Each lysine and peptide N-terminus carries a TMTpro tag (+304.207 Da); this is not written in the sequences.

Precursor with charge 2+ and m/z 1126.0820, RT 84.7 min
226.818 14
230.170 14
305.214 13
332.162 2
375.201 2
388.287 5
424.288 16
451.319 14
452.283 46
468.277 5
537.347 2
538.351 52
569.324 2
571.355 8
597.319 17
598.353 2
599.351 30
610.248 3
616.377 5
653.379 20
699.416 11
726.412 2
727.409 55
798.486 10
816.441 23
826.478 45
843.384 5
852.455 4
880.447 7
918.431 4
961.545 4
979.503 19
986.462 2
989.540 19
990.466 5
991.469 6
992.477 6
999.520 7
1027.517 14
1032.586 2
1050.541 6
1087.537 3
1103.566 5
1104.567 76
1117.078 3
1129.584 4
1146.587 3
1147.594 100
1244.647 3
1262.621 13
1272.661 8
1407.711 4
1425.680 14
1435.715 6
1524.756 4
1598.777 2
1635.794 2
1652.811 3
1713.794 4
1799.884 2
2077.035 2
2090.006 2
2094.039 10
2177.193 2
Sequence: FFQVYDPAYYDSK
Confidence: 99%
Modified residues: only the fixed ones
Monoisotopic mass: 2250.1494 Da
Precursor mass error: +0.0 ppm
Share of listed intensity explained: 80%
Cleavages seen: 12 of 12
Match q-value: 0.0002
Precursor neutral mass: 2250.149 Da
Assigned peaks:
305.214 → cleaved tag
332.162 → internal-PAY
375.201 → internal-FQV
424.288 → a1
451.319 → y1
452.283 → b1
538.351 → y2
571.355 → a2
599.351 → b2
610.248 → internal-PAYYD
653.379 → y3
699.416 → a3
727.409 → b3
798.486 → a4
816.441 → y4
826.478 → b4
961.545 → a5
979.503 → y5
989.540 → b5
1050.541 → y6
1087.537 → b6-NH3
1104.567 → b6
1117.078 → p-H2O++
1129.584 → y7-H2O
1147.594 → y7
1262.621 → y8
1272.661 → b8
1425.680 → y9
1435.715 → b9
1524.756 → y10
1598.777 → b10
1635.794 → y11-NH3
1652.811 → y11
1799.884 → y12

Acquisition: The peptides result from digestion with trypsin. What were the spectra measured on? Orbitrap Fusion Lumos.